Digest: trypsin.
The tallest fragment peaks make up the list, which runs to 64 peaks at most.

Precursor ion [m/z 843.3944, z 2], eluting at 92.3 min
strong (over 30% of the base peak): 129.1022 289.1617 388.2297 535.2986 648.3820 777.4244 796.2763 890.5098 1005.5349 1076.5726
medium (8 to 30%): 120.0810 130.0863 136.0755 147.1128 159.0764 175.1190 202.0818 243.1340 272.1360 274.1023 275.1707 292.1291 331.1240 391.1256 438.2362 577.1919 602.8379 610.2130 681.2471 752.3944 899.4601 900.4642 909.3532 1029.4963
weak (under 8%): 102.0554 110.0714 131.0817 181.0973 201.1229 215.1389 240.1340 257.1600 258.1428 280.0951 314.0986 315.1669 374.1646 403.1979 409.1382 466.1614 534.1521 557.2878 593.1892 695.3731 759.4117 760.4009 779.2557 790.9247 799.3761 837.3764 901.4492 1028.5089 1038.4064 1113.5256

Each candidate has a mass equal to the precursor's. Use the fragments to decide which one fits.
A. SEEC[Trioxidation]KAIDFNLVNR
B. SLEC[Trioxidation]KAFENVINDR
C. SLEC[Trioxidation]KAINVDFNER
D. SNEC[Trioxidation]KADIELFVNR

SNEC[Trioxidation]KADIELFVNR, choice D. The b and y ion matches total 3 for A, 2 for B, 2 for C and 17 for D.

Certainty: fairly confident
Fragment annotation:
- immonium E, 102.0554
- immonium F, 120.0810
- y1, 175.1190
- b2, 202.0818
- int(IE-CO), 215.1389
- int(IE), 243.1340
- y2-NH3, 272.1360
- int(C[Trioxidation]K), 280.0951
- y2, 289.1617
- b3-NH3, 314.0986
- int(KAD), 315.1669
- b3, 331.1240
- y3, 388.2297
- int(EC[Trioxidation]K-H2O), 391.1256
- int(EC[Trioxidation]K), 409.1382
- int(C[Trioxidation]KAD), 466.1614
- y4, 535.2986
- b5-NH3, 593.1892
- y10++, 602.8379
- b5, 610.2130
- y5, 648.3820
- b6, 681.2471
- y6-H2O, 759.4117
- y6-NH3, 760.4009
- y6, 777.4244
- b7-NH3, 779.2557
- b7, 796.2763
- y7, 890.5098
- b8, 909.3532
- y8, 1005.5349
- b9, 1038.4064
- y9, 1076.5726